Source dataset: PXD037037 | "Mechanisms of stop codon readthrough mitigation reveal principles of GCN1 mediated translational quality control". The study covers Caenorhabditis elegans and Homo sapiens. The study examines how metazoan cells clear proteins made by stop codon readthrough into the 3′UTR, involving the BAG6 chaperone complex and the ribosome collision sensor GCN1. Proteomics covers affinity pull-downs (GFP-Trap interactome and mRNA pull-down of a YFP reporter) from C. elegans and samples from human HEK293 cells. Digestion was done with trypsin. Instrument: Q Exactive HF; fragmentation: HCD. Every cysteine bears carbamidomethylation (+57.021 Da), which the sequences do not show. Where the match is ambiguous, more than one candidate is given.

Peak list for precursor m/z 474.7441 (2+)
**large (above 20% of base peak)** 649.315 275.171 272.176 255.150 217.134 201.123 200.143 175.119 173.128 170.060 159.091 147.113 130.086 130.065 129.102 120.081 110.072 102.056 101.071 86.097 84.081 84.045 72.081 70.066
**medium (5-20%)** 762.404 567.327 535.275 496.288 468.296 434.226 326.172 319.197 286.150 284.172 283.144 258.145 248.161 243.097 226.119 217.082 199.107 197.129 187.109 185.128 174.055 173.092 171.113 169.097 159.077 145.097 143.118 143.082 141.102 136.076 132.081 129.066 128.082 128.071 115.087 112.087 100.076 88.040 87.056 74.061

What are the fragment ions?
147.113 = y1, 248.161 = y2, 319.197 = y3, 434.226 = y4, 535.275 = y5, 649.315 = y6, 762.404 = y7, 129.102 = y1-H2O, 130.086 = y1-NH3, 272.176 = a2, 74.061 = immonium T, 84.081 = immonium K-NH3, 86.097 = immonium L/I, 87.056 = immonium N, 159.091 = immonium W

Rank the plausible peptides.
1) WLNTN[+0.9840]ATK (firm, 98%)

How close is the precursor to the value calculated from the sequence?
Compared with the calculated m/z (474.7429), the error amounts to +2.5 ppm.